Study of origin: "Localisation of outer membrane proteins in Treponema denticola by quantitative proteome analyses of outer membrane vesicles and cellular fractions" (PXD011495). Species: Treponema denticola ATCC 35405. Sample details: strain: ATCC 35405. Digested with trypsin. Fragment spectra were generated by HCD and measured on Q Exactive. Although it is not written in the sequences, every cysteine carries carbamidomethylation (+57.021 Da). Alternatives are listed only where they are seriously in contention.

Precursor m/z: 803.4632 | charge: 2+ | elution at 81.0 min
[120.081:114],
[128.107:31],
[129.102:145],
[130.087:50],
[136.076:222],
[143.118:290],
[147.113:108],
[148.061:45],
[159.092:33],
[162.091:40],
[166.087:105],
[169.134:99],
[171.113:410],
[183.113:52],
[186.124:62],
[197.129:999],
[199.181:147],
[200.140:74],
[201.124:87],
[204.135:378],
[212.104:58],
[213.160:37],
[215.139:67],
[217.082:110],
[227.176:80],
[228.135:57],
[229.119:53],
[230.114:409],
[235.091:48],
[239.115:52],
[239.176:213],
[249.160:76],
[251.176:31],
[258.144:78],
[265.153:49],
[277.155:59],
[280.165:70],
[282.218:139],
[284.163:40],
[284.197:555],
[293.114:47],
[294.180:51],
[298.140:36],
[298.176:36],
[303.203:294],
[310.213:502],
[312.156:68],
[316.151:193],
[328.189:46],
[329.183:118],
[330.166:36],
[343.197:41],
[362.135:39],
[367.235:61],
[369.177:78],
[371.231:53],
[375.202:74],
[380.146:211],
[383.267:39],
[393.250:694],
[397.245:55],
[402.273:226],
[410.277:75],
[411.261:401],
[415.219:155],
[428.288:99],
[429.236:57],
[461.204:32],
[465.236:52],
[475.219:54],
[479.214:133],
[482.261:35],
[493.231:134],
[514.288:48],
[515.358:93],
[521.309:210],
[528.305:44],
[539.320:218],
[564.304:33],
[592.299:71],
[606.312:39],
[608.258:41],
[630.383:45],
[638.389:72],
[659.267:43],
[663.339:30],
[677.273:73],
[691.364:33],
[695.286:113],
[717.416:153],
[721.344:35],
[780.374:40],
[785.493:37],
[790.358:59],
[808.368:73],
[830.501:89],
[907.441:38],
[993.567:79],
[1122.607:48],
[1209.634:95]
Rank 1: GLLLSEYISDIVVGK
Confidence in the match: firm, 99%
Mass error: +5.8 ppm
Share of listed intensity explained: 37%
Bonds covered: 13 of 14
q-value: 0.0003
Protein: Methyl-accepting chemotaxis protein (TDE_0181, Q73RB0)
Organism: Treponema denticola
Neutral mass: 1604.912 Da
Annotation:
147.113  y1+
204.135  y2+
303.203  y3+
402.273  y4+
515.358  y5+
630.383  y6+
717.416  y7+
830.501  y8+
993.567  y9+
1122.607  y10+
1209.634  y11+
171.113  b2+
284.197  b3+
129.102  y1-H2O+
130.087  y1-NH3+
186.124  y2-H2O+
143.118  a2+
298.140  int(ISD-H2O)
312.156  int(LSE-H2O)
316.151  int(ISD)
328.189  int(DIV)
330.166  int(LSE)
362.135  int(SEY-H2O)
380.146  int(SEY)
415.219  int(SDIV)
429.236  int(ISDI)
479.214  int(YISD)
493.231  int(LSEY)
136.076  Imm-Y